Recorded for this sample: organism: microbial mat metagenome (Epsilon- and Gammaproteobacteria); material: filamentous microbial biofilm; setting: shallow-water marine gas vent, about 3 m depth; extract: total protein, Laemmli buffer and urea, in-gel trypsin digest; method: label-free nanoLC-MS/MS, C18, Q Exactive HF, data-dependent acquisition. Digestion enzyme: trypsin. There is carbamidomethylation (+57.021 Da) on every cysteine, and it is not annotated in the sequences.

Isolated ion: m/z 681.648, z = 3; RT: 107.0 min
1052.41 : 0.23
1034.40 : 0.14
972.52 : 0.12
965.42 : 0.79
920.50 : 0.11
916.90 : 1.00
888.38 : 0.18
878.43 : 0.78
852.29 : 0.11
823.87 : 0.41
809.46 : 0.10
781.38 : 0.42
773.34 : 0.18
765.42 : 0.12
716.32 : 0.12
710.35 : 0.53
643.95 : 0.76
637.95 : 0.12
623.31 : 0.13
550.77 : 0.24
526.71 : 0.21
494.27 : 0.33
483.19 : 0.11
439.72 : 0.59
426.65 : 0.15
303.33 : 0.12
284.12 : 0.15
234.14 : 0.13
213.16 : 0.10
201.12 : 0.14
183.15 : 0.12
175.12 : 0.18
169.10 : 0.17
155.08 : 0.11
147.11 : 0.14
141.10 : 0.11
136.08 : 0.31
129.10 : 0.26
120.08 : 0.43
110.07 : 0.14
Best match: IPGETNTDDLSPASEAFTR plus a sodium ion in place of a proton (+21.982 Da), site not determined (0.80) / IPGETNTDDSLPASEAFTR, carrying a sodium ion in place of a proton (+21.982 Da) at an undetermined site (0.10)
Two adjacent residues could be the other way round.
Measured neutral mass: 2041.922 Da
Labelled peaks for the first candidate:
120.08 → imm F
141.10 → internal PA-CO
155.08 → internal PG
169.10 → internal PA
175.12 → y1
183.15 → a2
201.12 → internal LS
284.12 → internal PGE
439.72 → y8(2+)
494.27 → y4
623.31 → y5
643.95 → y18(3+)
710.35 → y6
716.32 → y13(2+)
773.34 → y14(2+)
781.38 → y7
823.87 → y15(2+)
878.43 → y8
888.38 → y16(2+)
916.90 → y17(2+)
965.42 → y18(2+)